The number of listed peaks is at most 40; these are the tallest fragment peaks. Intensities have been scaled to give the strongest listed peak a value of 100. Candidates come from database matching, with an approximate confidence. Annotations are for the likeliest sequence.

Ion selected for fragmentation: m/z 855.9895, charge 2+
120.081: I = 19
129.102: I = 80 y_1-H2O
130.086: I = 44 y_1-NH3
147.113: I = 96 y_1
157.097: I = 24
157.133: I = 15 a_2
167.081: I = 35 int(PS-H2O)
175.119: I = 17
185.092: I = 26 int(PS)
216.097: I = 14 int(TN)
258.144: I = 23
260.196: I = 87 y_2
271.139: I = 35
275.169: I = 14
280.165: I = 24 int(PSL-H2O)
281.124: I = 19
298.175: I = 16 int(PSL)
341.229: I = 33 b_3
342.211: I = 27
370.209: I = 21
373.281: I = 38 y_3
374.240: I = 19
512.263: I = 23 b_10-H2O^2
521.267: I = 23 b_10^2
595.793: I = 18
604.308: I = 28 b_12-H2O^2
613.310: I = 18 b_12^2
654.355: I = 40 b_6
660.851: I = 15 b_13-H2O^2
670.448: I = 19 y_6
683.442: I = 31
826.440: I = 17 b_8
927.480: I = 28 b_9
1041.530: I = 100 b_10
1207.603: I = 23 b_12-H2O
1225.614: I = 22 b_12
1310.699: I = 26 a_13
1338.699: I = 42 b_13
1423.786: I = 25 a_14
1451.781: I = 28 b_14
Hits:
#1 ALRPTDATTNPSLILK (confident, 99%)
Modified residues: none
Molecular formula: C75H131N21O24
Monoisotopic mass: 1709.9676 Da
Error: -1.8 ppm
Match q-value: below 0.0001
Protein match: Transaldolase (tal, Q7WME6)
Protein positions: 26-41
Species: Bordetella bronchiseptica
Neutral mass: 1709.964 Da
Probable co-eluting peptide: VGNVIM(ox)VGKDPLVVQK (2+, m/z 856.49): b_2 157.097, b_3 271.139, y_2 275.169, b_4 370.209, y_3 374.240, y_6 683.442

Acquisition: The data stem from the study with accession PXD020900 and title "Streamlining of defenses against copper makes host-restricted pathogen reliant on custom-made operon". Taxonomy: Bordetella bronchiseptica. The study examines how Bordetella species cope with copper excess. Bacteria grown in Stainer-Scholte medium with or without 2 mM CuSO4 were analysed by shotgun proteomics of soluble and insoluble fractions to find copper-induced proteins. Sample conditions: material: cells; medium: Stainer-Scholte medium. Enzymatic digestion was performed using trypsin. Instrument of acquisition: Q Exactive.